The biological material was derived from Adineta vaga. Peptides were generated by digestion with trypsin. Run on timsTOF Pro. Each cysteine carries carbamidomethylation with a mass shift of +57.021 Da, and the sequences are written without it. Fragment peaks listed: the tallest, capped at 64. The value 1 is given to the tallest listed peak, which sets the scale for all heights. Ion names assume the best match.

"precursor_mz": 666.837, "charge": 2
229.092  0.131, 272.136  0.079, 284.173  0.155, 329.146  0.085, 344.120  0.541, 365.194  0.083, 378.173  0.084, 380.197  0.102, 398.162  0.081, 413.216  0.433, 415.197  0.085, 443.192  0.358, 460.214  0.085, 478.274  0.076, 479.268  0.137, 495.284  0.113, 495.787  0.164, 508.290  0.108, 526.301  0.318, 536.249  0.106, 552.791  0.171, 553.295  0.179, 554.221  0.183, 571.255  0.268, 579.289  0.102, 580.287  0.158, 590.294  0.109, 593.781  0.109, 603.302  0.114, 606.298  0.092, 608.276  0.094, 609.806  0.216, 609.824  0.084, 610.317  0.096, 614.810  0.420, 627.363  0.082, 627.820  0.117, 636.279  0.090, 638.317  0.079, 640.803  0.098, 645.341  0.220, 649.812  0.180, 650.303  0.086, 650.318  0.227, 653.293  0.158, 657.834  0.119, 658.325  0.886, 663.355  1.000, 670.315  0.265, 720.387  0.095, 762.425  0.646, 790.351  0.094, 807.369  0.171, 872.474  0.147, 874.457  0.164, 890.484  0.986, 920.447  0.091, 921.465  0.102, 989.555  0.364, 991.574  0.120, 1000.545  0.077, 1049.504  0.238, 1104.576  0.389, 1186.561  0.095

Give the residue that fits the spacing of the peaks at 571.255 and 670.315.
Between the peaks lies a gap of 99.060, matching valine (V), for which the residue mass is 99.068.

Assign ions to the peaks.
284.173	y2
413.216	y3
526.301	y4
663.355	y5
762.425	y6
890.484	y7
989.555	y8
495.284	y8²⁺
1104.576	y9
552.791	y9²⁺
609.806	y10²⁺
229.092	b2
344.120	b3
443.192	b4
571.255	b5
670.315	b6
807.369	b7
920.447	b8
1049.504	b9
1186.561	b10
593.781	b10²⁺
508.290	y4-H2O
645.341	y5-H2O
872.474	y7-H2O
554.221	b5-NH3
653.293	b6-NH3
790.351	b7-NH3
657.834	precursor-H2O²⁺
658.325	precursor-NH3²⁺
329.146	internal NDV
365.194	internal QVH
478.274	internal QVHI
553.295	y9²⁺ 13C

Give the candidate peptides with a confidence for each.
NNDVQVHIEHK (very strong, 99%)

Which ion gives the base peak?
At m/z 663.355: y5, corresponding to the last 5 residues (HIEHK), charge 1+.

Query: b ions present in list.
b2, b3, b4, b5, b6, b7, b8, b9 and b10.

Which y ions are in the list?
y2, y3, y4, y5, y6, y7, y8, y9 and y10.